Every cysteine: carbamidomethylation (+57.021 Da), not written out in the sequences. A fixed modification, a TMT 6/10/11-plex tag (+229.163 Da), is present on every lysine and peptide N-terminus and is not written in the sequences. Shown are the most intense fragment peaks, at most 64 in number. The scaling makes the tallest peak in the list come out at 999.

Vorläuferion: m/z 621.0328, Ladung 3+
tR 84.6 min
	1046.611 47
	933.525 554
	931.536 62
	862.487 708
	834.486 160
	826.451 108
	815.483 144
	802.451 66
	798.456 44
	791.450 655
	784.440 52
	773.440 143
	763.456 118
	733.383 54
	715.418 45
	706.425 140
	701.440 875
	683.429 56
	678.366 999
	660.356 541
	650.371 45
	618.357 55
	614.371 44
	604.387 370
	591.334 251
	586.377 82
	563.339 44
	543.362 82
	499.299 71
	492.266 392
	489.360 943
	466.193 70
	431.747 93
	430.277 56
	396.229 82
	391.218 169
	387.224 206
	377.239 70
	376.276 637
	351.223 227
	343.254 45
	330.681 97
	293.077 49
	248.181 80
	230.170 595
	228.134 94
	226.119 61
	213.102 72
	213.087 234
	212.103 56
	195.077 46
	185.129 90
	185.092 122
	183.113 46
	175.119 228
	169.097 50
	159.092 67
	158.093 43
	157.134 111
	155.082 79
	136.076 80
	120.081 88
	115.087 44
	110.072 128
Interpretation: FDVSIAALNPDLK
Conf.: very strong
Not ruled out: nothing close
Theoretical neutral mass: 1860.0762 Da | Precursor error: +0.2 ppm | Explained intensity: 77% | Backbone bonds with an ion: 12 of 12 | From protein: Argininosuccinate synthase (argG, Q31SC8) | Location: 130-142 | Organism: Synechococcus elongatus | Precursor neutral mass: 1860.077 Da
Assignments:
376.276,y1
489.360,y2
604.387,y3
701.440,y4
351.223,y4²⁺
815.483,y5
377.239,b1
492.266,b2
591.334,b3
678.366,b4
791.450,b5
862.487,b6
933.525,b7
1046.611,b8
586.377,y3-H2O
683.429,y4-H2O
798.456,y5-NH3
660.356,b4-H2O
773.440,b5-H2O
563.339,a3
650.371,a4
763.456,a5
157.134,internal-IA-CO
185.092,internal-PD-CO
185.129,internal-IA
212.103,internal-NP
213.087,internal-PD
228.134,internal-LN
120.081,imm F
230.170,intact tag

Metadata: The origin of the sample is Synechococcus elongatus PCC 7942 = FACHB-805. Recorded for this sample: strain: PCC 7942. The proteins had been digested by trypsin. Acquired on Q Exactive HF.